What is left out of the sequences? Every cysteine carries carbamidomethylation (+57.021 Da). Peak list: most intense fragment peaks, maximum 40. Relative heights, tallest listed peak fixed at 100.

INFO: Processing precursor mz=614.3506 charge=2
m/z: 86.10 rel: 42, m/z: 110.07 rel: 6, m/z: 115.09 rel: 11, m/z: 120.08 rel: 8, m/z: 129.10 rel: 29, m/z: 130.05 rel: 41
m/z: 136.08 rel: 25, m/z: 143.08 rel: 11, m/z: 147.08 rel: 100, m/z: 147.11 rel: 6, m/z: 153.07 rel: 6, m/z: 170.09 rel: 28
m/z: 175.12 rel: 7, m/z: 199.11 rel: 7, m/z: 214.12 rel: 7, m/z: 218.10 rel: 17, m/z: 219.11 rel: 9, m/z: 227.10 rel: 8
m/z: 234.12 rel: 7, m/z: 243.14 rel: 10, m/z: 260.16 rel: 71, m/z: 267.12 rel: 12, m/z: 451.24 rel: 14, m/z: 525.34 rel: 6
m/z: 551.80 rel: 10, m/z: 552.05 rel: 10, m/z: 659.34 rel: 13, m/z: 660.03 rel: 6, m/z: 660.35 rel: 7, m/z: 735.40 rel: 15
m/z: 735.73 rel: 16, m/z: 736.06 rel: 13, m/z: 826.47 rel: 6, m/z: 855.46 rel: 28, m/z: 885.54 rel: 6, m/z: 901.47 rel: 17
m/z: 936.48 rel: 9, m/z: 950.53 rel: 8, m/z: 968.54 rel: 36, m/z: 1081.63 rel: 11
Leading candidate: AAVINEVSALLQ
Probability correct: 0.90
Calculated monoisotopic mass: 1226.6871 Da
Error: -0.3 ppm
Explained intensity: 53%
Cleavages seen: 4 of 11
Measured neutral mass: 1226.687 Da
Residues whose order the peaks leave open: V3-A9
Ions assigned:
mz,ion
86.10,immonium L/I
115.09,a2
130.05,y1-NH3
143.08,b2
147.08,y1
243.14,y2-NH3
260.16,y2
855.46,b9
950.53,b10-H2O
968.54,b10
1081.63,b11

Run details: Experimental condition: organism: mouse cecal microbiota; treatment: 100% U-13C glucose labelling; medium: deoxygenated M9 medium with 0.3 g/L sodium thioglycolate; setting: anaerobic incubation. The digesting enzyme was trypsin. MS2 spectra: HCD, acquired on Orbitrap Fusion Lumos.